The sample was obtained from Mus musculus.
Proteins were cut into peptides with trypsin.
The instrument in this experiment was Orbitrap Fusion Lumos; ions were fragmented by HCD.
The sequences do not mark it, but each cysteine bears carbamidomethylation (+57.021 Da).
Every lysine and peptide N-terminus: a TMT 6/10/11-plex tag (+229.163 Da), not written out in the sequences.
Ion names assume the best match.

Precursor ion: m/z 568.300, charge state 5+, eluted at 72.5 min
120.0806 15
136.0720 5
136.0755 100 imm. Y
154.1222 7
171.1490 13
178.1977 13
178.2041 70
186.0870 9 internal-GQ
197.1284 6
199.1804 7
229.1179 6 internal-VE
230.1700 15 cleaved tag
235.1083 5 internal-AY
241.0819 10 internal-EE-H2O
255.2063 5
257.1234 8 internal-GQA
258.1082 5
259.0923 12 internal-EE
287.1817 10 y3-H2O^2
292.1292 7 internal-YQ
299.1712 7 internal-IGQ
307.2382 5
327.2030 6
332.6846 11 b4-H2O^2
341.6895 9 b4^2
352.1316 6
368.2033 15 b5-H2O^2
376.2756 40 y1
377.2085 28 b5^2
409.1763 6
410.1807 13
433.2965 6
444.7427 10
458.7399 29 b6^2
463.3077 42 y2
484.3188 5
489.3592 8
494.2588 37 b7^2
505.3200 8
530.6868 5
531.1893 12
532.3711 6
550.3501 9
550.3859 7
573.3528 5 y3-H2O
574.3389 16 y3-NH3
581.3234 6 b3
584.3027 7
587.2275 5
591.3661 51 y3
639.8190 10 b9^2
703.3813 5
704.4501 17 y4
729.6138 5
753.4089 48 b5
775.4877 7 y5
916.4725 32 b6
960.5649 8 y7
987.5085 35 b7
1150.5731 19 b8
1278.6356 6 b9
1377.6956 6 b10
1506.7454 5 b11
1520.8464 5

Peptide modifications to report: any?
No modifications to list.

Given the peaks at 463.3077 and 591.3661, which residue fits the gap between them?
Taking the difference yields 128.0584, in agreement with glutamine (Q), residue mass 128.0586.

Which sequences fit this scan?
* HVDTAYAYQVEEEIGQAIQSK (confidence 0.99)

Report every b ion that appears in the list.
b3, b4, b5, b6, b7, b8, b9, b10 and b11.

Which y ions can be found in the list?
y1, y2, y3, y4, y5 and y7.

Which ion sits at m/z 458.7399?
The signal at m/z 458.7399 is annotated b6^2: the first 6 residues (HVDTAY), charge 2+.